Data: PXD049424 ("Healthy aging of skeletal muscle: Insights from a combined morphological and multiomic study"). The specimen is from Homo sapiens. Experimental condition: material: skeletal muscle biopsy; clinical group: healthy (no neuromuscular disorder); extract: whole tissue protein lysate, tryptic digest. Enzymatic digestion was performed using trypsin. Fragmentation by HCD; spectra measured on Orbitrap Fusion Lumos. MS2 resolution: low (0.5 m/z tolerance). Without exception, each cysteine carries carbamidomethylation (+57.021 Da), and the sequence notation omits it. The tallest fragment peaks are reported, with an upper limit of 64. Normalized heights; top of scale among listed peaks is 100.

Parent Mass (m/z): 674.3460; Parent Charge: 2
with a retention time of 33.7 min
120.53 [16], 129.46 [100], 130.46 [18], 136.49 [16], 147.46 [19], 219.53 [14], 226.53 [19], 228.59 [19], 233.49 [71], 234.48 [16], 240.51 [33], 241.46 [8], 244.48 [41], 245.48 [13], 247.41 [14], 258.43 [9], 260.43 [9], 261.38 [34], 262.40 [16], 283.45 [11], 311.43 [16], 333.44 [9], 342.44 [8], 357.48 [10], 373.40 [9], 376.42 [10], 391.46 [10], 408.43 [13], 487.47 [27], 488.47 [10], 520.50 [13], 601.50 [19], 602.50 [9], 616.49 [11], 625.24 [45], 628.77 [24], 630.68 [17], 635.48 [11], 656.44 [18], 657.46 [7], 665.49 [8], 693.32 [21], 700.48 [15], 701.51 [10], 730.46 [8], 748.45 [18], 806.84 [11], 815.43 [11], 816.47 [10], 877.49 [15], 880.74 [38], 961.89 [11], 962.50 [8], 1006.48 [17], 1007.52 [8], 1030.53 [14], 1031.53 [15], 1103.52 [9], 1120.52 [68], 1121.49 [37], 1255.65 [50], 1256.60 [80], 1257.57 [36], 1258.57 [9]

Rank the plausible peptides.
VKNEEIDEMIK
P(correct): 99%

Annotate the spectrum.
357.48 = b(6)++ | 601.50 = b(10)++ | 625.24 = y(10)++ | 635.48 = y(5) | 665.49 = precursor-H2O++ | 730.46 = y(6)-H2O | 748.45 = y(6) | 877.49 = y(7) | 1006.48 = y(8) | 1007.52 = y(8) isotope | 1103.52 = y(9)-NH3 | 1120.52 = y(9) | 1121.49 = y(9) isotope

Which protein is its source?
Myosin regulatory light chain 2, ventricular/cardiac muscle isoform (MYL2, P10916), residues 61 to 71.